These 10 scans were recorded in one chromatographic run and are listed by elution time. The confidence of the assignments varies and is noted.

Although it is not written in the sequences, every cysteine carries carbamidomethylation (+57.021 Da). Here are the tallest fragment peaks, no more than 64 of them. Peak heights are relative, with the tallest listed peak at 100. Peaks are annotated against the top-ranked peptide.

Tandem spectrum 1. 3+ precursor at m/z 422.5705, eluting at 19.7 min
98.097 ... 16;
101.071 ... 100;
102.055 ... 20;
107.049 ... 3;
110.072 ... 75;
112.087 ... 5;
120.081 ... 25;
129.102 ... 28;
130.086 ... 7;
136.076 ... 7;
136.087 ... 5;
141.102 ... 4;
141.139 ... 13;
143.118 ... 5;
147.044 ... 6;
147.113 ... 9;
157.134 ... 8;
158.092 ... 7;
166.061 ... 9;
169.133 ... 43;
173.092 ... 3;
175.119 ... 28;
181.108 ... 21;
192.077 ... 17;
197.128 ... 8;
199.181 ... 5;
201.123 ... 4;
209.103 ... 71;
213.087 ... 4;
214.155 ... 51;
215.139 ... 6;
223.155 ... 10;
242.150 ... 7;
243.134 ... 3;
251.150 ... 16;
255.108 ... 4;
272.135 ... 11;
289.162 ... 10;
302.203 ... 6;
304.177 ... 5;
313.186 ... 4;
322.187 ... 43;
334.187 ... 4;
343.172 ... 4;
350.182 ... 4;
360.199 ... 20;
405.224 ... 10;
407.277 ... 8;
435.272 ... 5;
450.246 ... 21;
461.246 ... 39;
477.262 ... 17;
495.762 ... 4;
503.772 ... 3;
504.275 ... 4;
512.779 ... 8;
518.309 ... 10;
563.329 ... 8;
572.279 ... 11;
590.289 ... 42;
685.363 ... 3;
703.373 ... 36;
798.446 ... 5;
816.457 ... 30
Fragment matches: none made
Proposed peptides: unidentified

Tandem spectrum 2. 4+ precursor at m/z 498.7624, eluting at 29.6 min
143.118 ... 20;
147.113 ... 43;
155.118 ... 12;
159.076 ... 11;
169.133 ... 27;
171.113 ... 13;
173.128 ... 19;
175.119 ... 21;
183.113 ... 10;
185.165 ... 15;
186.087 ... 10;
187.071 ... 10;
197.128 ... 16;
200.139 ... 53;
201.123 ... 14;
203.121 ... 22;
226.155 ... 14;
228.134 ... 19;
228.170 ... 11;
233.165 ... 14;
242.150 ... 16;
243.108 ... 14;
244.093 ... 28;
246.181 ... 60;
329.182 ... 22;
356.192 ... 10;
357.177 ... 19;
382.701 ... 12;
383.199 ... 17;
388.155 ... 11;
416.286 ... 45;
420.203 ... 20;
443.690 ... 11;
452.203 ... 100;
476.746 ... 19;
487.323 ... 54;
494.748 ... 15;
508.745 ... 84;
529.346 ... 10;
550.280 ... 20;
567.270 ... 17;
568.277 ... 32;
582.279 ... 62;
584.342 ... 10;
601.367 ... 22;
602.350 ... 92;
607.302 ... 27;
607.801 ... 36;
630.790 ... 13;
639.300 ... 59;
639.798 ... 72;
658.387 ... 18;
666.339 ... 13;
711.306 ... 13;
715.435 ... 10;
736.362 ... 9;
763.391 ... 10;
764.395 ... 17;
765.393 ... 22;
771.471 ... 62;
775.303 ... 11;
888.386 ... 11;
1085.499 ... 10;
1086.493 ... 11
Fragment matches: none made
Proposed peptides: none found

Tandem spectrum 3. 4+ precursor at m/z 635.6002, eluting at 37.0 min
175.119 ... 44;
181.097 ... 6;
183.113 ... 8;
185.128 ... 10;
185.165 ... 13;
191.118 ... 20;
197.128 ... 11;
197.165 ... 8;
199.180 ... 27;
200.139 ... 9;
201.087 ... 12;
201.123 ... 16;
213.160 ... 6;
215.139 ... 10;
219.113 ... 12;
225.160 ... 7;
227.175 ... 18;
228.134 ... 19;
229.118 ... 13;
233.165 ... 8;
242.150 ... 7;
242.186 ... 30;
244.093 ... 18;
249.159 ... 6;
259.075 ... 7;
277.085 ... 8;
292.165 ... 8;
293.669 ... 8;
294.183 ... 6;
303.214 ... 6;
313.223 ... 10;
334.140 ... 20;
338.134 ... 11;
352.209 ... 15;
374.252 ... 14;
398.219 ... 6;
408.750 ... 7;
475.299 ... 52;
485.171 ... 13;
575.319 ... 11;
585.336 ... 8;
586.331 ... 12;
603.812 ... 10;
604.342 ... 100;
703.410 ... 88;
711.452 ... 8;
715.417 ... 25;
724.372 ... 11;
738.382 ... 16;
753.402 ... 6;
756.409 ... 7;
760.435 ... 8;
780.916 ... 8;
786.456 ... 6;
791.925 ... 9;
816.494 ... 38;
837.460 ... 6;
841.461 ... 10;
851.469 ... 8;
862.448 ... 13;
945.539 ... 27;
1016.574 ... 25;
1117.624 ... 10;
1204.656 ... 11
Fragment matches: none made
Proposed peptides: no confident match

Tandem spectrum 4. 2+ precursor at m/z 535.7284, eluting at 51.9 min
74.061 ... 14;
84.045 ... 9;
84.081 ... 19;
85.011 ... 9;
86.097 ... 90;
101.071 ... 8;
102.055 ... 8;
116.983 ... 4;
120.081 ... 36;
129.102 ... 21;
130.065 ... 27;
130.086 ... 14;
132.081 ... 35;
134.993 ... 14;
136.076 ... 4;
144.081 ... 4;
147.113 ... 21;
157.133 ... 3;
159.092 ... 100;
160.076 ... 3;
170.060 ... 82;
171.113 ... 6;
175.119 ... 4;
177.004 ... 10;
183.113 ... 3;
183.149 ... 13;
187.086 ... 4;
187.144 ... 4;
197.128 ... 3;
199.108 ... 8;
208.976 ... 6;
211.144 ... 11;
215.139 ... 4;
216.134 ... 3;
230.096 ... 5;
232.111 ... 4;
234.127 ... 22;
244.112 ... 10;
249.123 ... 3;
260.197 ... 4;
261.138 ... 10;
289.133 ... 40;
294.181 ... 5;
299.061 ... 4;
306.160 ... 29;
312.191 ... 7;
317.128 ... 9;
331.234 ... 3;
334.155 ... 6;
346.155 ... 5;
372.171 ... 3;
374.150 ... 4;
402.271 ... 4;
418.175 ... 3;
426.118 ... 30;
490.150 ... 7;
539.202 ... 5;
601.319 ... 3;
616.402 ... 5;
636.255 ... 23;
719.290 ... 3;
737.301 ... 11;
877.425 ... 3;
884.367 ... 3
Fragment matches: none made
Proposed peptides: no confident match

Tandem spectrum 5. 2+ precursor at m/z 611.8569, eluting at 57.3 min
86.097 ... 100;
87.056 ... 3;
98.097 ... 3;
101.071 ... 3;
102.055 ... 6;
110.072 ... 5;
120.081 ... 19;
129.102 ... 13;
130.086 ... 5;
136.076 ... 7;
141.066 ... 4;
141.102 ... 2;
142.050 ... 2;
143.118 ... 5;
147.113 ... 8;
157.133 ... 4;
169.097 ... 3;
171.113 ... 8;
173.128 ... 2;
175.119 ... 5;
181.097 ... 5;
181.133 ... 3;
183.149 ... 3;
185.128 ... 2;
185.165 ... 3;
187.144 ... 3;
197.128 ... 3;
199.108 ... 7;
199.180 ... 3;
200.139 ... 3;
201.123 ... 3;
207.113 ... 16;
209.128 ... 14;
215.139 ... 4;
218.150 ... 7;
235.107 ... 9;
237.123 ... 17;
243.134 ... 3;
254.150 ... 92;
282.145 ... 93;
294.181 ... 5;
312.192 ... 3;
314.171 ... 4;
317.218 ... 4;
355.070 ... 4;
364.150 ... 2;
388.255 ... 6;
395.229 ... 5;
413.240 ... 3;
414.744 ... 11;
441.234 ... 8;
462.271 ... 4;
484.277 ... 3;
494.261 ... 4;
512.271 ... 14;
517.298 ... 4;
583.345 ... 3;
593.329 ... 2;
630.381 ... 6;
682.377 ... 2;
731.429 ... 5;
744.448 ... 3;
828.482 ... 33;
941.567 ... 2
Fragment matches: none made
Proposed peptides: no peptide assigned

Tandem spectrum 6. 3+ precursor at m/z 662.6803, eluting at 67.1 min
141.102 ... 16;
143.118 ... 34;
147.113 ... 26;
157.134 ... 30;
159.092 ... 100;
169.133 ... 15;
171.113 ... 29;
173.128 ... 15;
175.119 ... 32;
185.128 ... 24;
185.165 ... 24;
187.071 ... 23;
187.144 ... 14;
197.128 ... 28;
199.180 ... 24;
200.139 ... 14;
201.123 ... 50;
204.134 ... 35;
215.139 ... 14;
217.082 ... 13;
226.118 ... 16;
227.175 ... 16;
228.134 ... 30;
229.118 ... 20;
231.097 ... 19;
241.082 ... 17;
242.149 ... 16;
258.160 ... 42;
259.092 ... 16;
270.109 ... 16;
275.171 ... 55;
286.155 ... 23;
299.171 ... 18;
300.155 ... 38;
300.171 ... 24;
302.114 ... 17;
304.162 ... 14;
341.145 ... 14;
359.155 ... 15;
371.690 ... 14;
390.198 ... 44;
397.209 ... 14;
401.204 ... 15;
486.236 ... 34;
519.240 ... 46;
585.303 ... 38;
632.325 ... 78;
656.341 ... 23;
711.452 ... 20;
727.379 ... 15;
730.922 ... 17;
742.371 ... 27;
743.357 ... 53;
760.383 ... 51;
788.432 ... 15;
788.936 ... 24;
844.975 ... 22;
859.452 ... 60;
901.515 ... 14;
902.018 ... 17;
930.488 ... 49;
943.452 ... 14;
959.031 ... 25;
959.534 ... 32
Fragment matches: none made
Proposed peptides: no reliable match

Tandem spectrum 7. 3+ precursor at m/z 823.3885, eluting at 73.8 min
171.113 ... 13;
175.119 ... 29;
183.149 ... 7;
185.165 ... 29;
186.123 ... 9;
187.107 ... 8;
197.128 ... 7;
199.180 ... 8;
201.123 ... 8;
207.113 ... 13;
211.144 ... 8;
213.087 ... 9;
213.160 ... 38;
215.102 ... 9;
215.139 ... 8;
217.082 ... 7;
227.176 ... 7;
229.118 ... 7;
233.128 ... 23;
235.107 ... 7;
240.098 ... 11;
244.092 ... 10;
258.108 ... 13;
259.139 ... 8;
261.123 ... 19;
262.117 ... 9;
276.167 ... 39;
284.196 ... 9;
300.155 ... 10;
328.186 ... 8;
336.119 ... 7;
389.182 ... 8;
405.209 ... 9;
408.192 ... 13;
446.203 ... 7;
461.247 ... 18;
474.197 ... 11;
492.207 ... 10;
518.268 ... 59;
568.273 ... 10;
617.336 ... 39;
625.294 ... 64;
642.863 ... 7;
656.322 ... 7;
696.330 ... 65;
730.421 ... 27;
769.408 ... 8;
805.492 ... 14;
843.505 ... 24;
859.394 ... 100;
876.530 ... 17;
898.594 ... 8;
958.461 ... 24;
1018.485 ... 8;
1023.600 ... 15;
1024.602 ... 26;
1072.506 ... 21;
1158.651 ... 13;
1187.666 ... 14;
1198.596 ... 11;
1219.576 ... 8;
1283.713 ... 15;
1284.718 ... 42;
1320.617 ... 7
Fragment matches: none made
Proposed peptides: no confident match

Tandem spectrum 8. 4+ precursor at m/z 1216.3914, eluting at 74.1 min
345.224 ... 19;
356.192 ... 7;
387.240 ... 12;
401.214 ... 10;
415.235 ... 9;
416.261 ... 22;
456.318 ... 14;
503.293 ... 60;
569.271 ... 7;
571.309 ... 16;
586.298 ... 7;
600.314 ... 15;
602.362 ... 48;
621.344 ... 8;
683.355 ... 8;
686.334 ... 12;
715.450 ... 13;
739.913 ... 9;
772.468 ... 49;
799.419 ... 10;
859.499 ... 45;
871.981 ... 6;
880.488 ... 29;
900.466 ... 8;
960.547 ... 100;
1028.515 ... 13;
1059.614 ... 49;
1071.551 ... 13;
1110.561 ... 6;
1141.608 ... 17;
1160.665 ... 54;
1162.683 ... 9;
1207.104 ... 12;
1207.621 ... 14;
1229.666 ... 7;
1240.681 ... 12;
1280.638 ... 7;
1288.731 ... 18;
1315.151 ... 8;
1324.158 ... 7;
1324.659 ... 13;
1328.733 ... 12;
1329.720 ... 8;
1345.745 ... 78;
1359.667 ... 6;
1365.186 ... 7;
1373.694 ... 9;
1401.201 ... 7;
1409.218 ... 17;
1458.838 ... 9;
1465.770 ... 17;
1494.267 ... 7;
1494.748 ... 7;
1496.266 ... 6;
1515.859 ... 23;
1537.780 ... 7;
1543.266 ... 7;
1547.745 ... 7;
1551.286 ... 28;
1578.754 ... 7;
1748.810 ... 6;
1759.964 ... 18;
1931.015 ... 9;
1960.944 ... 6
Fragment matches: none made
Proposed peptides: no peptide assigned

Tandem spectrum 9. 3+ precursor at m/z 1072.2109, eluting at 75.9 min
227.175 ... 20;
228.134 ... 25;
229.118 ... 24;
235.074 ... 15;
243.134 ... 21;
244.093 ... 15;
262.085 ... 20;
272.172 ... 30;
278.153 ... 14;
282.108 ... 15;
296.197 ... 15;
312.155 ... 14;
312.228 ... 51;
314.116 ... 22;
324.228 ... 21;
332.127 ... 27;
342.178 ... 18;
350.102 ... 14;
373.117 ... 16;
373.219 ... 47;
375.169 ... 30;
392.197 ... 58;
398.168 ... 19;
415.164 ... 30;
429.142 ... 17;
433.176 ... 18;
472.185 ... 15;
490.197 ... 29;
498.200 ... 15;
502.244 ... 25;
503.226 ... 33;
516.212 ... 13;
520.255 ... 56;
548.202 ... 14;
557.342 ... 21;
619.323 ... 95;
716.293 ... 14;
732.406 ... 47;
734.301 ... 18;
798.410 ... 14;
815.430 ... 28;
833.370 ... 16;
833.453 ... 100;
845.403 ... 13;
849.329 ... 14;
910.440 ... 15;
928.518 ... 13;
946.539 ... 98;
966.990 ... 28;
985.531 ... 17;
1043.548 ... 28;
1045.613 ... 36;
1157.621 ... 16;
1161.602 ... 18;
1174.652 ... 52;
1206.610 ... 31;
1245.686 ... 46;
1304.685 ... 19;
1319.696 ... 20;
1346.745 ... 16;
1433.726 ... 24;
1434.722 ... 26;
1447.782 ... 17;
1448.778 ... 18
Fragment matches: none made
Proposed peptides: none found

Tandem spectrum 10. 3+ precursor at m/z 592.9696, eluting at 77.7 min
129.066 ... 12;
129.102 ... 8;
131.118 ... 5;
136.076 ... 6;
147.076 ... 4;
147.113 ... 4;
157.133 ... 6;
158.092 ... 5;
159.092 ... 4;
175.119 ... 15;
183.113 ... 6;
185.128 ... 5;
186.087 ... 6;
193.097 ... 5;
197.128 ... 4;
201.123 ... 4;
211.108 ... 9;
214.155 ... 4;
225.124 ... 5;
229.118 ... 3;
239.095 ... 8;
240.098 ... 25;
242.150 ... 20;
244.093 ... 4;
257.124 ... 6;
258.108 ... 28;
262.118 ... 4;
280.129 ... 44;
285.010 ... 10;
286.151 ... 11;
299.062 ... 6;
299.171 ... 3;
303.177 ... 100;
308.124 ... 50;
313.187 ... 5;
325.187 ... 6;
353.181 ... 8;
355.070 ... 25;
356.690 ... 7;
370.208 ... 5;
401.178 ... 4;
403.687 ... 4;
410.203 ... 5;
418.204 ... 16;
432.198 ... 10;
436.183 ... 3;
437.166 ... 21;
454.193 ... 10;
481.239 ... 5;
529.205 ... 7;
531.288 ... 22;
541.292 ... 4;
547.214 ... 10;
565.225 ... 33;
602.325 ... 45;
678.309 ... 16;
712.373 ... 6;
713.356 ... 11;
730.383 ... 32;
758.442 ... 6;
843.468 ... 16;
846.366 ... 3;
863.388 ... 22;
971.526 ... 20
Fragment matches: none made
Proposed peptides: none found

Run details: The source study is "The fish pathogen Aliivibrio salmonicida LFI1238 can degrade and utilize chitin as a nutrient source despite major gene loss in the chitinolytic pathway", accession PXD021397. Source species: Aliivibrio salmonicida LFI1238. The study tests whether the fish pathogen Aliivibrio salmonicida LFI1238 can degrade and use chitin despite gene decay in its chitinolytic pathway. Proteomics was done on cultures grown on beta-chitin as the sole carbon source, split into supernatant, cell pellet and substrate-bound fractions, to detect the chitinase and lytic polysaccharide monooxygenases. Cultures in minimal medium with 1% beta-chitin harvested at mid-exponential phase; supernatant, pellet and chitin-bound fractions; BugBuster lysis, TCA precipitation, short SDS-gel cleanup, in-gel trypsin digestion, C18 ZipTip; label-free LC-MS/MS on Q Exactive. Sample details: strain: LFI1238; medium: minimal medium with 1% beta-chitin as sole carbon source; time: mid-exponential phase. Proteolysis was carried out with trypsin. Setup: Q Exactive, HCD.